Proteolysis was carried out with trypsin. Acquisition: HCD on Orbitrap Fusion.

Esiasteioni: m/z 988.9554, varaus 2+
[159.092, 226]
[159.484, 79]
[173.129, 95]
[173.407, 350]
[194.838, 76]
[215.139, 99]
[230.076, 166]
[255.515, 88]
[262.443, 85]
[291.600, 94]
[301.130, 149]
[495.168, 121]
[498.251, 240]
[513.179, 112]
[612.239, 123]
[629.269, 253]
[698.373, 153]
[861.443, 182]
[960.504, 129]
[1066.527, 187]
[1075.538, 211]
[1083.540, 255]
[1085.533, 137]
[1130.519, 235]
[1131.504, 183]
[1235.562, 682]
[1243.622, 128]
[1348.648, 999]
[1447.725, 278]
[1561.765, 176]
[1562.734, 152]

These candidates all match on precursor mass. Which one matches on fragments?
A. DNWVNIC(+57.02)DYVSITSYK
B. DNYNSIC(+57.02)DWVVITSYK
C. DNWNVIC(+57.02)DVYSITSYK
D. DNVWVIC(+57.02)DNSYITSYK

C fits best.

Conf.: near certain
Annotation: y4 = 498.251, y6 = 698.373, y7 = 861.443, y8 = 960.504, y9 = 1075.538, y10 = 1235.562, y11 = 1348.648, y12 = 1447.725, y13 = 1561.765, b2 = 230.076, b5 = 629.269, b4-NH3 = 513.179, b5-NH3 = 612.239, int. IT = 215.139, int. NW = 301.130, immonium W = 159.092